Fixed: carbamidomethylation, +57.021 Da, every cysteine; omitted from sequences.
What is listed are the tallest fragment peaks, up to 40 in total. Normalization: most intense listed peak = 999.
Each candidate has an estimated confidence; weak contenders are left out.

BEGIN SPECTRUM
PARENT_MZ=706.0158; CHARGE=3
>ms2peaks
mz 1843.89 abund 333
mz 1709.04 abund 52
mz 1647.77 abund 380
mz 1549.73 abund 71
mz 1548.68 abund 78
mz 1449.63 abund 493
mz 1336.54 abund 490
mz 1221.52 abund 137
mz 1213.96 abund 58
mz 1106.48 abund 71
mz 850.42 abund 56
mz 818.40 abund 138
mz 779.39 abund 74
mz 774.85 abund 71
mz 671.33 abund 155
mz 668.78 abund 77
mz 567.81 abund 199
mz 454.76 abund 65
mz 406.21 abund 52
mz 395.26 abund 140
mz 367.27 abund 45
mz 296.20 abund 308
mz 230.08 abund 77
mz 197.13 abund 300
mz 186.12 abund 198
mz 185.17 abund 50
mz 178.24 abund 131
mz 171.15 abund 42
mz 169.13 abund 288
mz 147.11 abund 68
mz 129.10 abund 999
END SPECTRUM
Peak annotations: 147.11 -> y1 +K; 406.21 -> y3 +CV; 671.33 -> y5 +HQ; 818.40 -> y6 +F; 1106.48 -> y8 +CQ; 1221.52 -> y9 +D; 1336.54 -> y10 +D; 668.78 -> y10++; 1449.63 -> y11 +I; 1548.68 -> y12 +V; 774.85 -> y12++; 1647.77 -> y13 +V; 1843.89 -> y15 +PV; 129.10 -> y1-H2O; 169.13 -> int(PV-CO); 186.12 -> int(GK); 197.13 -> int(PV); 296.20 -> int(PVV); 395.26 -> int(PVVV)
Possible peptides: {"SGKPVVVIDDCQFHQCVK": 0.99}
Modifications: only the fixed ones
Formula: C91H146N26O28S2
Monoisotopic mass: 2115.0241 Da
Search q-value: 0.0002
Protein: AP-2 complex subunit mu (LOC118268893, A0A2H1WBL6)
Organism: Spodoptera frugiperda
Measured neutral mass: 2115.026 Da

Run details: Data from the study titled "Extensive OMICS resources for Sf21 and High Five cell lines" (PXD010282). Species listed for the study: Spodoptera frugiperda and Trichoplusia ni. Sample details: strain: High Five; material: cells; extract: tryptic peptides, high pH reversed-phase prefractionated; method: MaxQuant Andromeda peak list, HCD FTMS. enzyme=trypsin. Fragments with a clear isotope pattern were recalculated as singly charged ions.